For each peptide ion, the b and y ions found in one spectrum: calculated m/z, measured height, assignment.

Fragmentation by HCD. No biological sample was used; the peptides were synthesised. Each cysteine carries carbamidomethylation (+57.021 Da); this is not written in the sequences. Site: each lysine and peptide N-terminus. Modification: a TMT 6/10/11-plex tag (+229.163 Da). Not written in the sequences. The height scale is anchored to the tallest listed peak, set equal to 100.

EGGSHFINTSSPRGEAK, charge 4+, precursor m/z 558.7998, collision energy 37
[
[349.177, 90] <b5²⁺>
[359.213, 2] <b1>
[376.276, 3] <y1>
[416.234, 2] <b2>
[422.711, 32] <b6²⁺>
[443.769, 5] <y6²⁺>
[447.313, 6] <y2>
[473.256, 7] <b3>
[479.253, 6] <b7²⁺>
[487.285, 4] <y7²⁺>
[530.801, 13] <y8²⁺>
[536.275, 5] <b8²⁺>
[558.304, 3] <y13³⁺>
[560.288, 52] <b4>
[576.355, 1] <y3>
[581.325, 25] <y9²⁺>
[586.799, 1] <b9²⁺>
[625.329, 1] <y16³⁺>
[633.377, 7] <y4>
[638.346, 100] <y10²⁺>
[694.888, 78] <y11²⁺>
[697.347, 28] <b5>
[768.423, 35] <y12²⁺>
[844.415, 2] <b6>
]

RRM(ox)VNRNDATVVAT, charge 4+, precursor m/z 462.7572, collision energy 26
[
[120.066, 23] <y1>
[191.103, 9] <y2>
[429.902, 6] <b8³⁺>
[487.263, 6] <b10³⁺>
[520.286, 48] <b11³⁺>
[553.309, 100] <b12³⁺>
[576.988, 75] <b13³⁺>
[779.925, 5] <b11²⁺>
[829.460, 2] <b12²⁺>
]

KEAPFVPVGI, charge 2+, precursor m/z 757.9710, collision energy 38
[
[132.102, 1] <y1>
[189.123, 4] <y2>
[288.192, 6] <y3>
[385.245, 30] <y4>
[484.313, 2] <y5>
[516.318, 100] <b5²⁺>
[565.852, 70] <b6²⁺>
[587.428, 6] <b1>
[614.379, 5] <b7²⁺>
[663.913, 3] <b8²⁺>
[692.424, 1] <b9²⁺>
[716.471, 9] <b2>
[787.508, 12] <b3>
[884.561, 1] <b4>
[1031.629, 18] <b5>
[1130.697, 15] <b6>
]

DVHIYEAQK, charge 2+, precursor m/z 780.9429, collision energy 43
[
[345.197, 100] <b1>
[376.276, 28] <y1>
[444.266, 59] <b2>
[504.334, 14] <y2>
[575.371, 22] <y3>
[581.324, 77] <b3>
[694.409, 20] <b4>
[704.414, 14] <y4>
[857.472, 9] <b5>
[867.477, 26] <y5>
[980.561, 13] <y6>
[986.514, 7] <b6>
[1057.552, 4] <b7>
[1117.620, 4] <y7>
]

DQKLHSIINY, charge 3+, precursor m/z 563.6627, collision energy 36
[
[182.081, 8] <y1>
[296.124, 8] <y2>
[345.197, 7] <b1>
[409.208, 1] <y3>
[415.760, 22] <b3²⁺>
[472.302, 85] <b4²⁺>
[540.832, 63] <b5²⁺>
[584.348, 100] <b6²⁺>
[640.890, 30] <b7²⁺>
[697.432, 9] <b8²⁺>
[754.453, 7] <b9²⁺>
[830.514, 3] <b3>
[943.598, 3] <b4>
]

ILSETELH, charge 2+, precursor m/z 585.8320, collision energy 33
[
[156.077, 100] <y1>
[269.161, 25] <y2>
[343.254, 9] <b1>
[398.203, 1] <y3>
[456.338, 7] <b2>
[499.251, 2] <y4>
[543.370, 3] <b3>
[672.413, 13] <b4>
[773.461, 14] <b5>
[902.503, 74] <b6>
[1015.587, 43] <b7>
]

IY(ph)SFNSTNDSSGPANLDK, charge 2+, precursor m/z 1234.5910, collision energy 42
[
[343.254, 52] <b1>
[376.276, 100] <y1>
[491.303, 24] <y2>
[586.284, 27] <b2>
[604.387, 15] <y3>
[673.316, 15] <b3>
[718.430, 14] <y4>
[789.467, 3] <y5>
[820.384, 11] <b4>
[886.520, 11] <y6>
[934.427, 18] <b5>
[943.541, 12] <y7>
[1021.459, 3] <b6>
[1030.573, 6] <y8>
[1117.605, 8] <y9>
[1236.550, 3] <b8>
[1351.577, 5] <b9>
]

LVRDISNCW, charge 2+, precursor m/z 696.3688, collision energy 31
[
[205.097, 25] <y1>
[343.254, 33] <b1>
[357.229, 89] <b4²⁺>
[365.128, 61] <y2>
[413.771, 14] <b5²⁺>
[442.323, 16] <b2>
[457.287, 16] <b6²⁺>
[479.171, 13] <y3>
[514.309, 41] <b7²⁺>
[594.324, 100] <b8²⁺>
[598.424, 10] <b3>
[679.287, 9] <y5>
[713.451, 43] <b4>
[826.535, 20] <b5>
[913.567, 22] <b6>
[950.415, 22] <y7>
[1027.610, 65] <b7>
[1049.483, 52] <y8>
[1187.640, 13] <b8>
]

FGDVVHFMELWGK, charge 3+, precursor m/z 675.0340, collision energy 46
[
[376.276, 11] <y1>
[377.239, 4] <b1>
[433.297, 30] <y2>
[442.745, 15] <b6²⁺>
[516.279, 3] <b7²⁺>
[549.287, 100] <b3>
[619.377, 20] <y3>
[648.355, 65] <b4>
[732.461, 5] <y4>
[747.424, 64] <b5>
[861.503, 3] <y5>
[884.483, 3] <b6>
[992.544, 2] <y6>
]

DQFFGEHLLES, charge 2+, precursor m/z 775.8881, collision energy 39
[
[345.197, 16] <b1>
[473.256, 22] <b2>
[545.761, 62] <b7²⁺>
[602.303, 6] <b8²⁺>
[620.324, 33] <b3>
[658.845, 1] <b9²⁺>
[767.393, 21] <b4>
[824.414, 36] <b5>
[953.457, 100] <b6>
[1090.516, 3] <b7>
]

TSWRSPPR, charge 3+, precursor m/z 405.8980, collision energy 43
[
[175.119, 100] <y1>
[185.116, 9] <y3²⁺>
[272.172, 45] <y2>
[306.682, 3] <y5²⁺>
[331.218, 46] <b1>
[369.224, 64] <y3>
[380.719, 85] <b4²⁺>
[399.722, 5] <y6²⁺>
[418.250, 75] <b2>
[424.235, 35] <b5²⁺>
[443.238, 11] <y7²⁺>
[456.257, 83] <y4>
[604.329, 15] <b3>
]